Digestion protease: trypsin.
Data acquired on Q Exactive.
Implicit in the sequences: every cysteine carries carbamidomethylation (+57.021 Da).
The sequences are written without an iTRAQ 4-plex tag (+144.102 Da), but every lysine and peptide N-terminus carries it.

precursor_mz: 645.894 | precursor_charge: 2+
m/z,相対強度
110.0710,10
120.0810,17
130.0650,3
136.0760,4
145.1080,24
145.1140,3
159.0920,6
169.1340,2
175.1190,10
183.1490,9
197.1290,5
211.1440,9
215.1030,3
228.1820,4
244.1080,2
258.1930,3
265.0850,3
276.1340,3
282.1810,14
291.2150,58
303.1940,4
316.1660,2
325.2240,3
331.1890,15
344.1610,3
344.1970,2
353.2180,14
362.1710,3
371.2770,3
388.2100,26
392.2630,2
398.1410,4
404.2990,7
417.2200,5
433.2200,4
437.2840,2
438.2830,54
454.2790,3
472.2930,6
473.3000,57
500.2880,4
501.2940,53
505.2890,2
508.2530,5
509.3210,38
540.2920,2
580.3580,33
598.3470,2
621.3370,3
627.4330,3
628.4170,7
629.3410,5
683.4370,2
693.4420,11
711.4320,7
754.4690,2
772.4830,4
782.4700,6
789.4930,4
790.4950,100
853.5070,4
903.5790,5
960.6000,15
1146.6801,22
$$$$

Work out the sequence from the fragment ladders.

At charge 2+, a precursor m/z of 645.894 gives a neutral mass of 1289.773 Da.

The y ions, taken from the C-terminus, build up from water plus a proton (19.018):
y1 291.2150: +272.1972 = K(+144.10)
y2 438.2830: +147.0680 = F
y3 509.3210: +71.0380 = A
y4 580.3580: +71.0370 = A
y5 693.4420: +113.0840 = L/I
y6 790.4950: +97.0530 = P
y7 903.5790: +113.0840 = L/I
y8 960.6000: +57.0210 = G
Step from the final y ion to the whole peptide (MH+): 330.18 = W with the terminal +144.10

The b ions, taken from the N-terminus, build up from a proton (1.007):
b1 331.1890: +330.1817 = W with the terminal +144.10
b2 388.2100: +57.0210 = G
b3 501.2940: +113.0840 = L/I
b4 598.3470: +97.0530 = P
b5 711.4320: +113.0850 = L/I
b6 782.4700: +71.0380 = A
b7 853.5070: +71.0370 = A
How far from the last b ion to MH+ minus water? 419.26 = perhaps F + K(+144.10) (order unknown)

With a calculated mass of 1289.774 Da, WGLPLAAFK is the matched peptide. The steps do not tell L from I, so the letters chosen there are not shown by the ladders.

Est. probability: 99%
Fragment annotation:
m/z 790.4950: y6
m/z 291.2150: y1
m/z 473.3000: a3
m/z 438.2830: y2
m/z 501.2940: b3
m/z 509.3210: y3
m/z 580.3580: y4
m/z 388.2100: b2
m/z 145.1080: intact tag
m/z 120.0810: Imm-F
m/z 331.1890: b1
m/z 960.6000: y8
m/z 282.1810: int PLA
m/z 353.2180: int PLAA
m/z 693.4420: y5
m/z 183.1490: int LP-CO
m/z 211.1440: int LP
m/z 711.4320: b5
m/z 472.2930: y8-NH3²⁺
m/z 782.4700: b6
m/z 159.0920: Imm-W
m/z 903.5790: y7
m/z 500.2880: int PLAAF
m/z 303.1940: a1
m/z 853.5070: b7
m/z 598.3470: b4
m/z 754.4690: a6
m/z 683.4370: a5